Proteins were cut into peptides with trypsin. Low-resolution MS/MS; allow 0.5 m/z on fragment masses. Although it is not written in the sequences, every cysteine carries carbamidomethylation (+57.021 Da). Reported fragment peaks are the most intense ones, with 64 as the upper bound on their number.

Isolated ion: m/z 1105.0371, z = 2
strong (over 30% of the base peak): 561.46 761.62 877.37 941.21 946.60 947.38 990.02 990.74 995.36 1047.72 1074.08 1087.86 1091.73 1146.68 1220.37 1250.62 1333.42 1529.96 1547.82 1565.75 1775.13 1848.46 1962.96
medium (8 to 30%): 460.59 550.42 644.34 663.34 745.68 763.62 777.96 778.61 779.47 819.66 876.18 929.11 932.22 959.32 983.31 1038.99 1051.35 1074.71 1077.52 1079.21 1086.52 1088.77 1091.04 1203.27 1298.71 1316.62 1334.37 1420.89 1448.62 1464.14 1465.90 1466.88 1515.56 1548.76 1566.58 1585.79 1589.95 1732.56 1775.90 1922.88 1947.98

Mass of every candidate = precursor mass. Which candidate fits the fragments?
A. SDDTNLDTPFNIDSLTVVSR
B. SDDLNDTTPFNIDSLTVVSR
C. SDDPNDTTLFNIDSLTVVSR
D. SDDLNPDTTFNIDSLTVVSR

C = SDDPNDTTLFNIDSLTVVSR.

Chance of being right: 99%
Assigned peaks:
mz,ion
561.46,y5
644.34,b6
761.62,y7
876.18,y8
941.21,b9-18
946.60,y17^2
959.32,b9
1086.52,y10-17
1203.27,b11-17
1220.37,b11
1250.62,y11
1316.62,b12-17
1333.42,b12
1334.37,b12 isotope
1448.62,b13
1565.75,y14
1566.58,y14 isotope
1732.56,b16-17
1947.98,b18